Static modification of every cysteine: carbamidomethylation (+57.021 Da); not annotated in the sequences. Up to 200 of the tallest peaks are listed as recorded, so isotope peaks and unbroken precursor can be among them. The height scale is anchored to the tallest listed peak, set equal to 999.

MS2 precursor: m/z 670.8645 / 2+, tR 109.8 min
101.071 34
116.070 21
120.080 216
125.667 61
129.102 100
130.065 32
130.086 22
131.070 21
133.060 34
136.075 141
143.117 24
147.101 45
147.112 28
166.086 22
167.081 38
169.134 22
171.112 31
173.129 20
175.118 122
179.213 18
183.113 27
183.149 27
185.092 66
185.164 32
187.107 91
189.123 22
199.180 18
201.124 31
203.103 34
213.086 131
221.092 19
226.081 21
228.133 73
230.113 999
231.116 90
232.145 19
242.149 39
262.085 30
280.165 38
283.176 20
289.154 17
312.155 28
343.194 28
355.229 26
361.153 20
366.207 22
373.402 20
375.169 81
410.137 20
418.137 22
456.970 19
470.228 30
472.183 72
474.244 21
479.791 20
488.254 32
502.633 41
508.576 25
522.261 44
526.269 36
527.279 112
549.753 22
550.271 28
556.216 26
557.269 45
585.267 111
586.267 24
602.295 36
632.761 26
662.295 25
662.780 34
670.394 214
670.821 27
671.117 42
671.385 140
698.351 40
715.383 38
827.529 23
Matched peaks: 101.071 a(1), 133.060 y(1), 167.081 int(PS-H2O), 173.129 int(SL-CO), 183.113 int(SL-H2O), 185.092 int(PS), 201.124 int(SL), 213.086 y(2)-NH3, 228.133 b(2), 230.113 y(2), 231.116 y(2) isotope, 262.085 int(M[+15.9949]N), 343.194 y(3), 361.153 int(VM[+15.9949]N), 375.169 b(3), 472.183 b(4)-NH3, 488.254 int(M[+15.9949]NLL), 527.279 y(5), 585.267 b(5)-NH3, 586.267 b(5)-NH3 isotope, 602.295 b(5), 698.351 b(6)-NH3, 715.383 b(6)
Peptide candidates:
1. QVM[+15.9949]NLLVPSLPN | confident
Precursor error: -1.9 ppm; Matched intensity: 48%; Bonds covered: 8 of 11; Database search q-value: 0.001; Protein match: BPI fold-containing family B member 1 (BPIFB1, Q8TDL5); Residues the ladder does not order: Q1-V2, N4-L5, P8-S9

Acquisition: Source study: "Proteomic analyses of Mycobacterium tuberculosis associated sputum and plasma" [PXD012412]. Species listed for the study: Mycobacterium tuberculosis and Homo sapiens. Experimental condition: extract: FASP tryptic digest. The peptides result from digestion with trypsin. The spectra come from Q Exactive, and fragmentation was by HCD.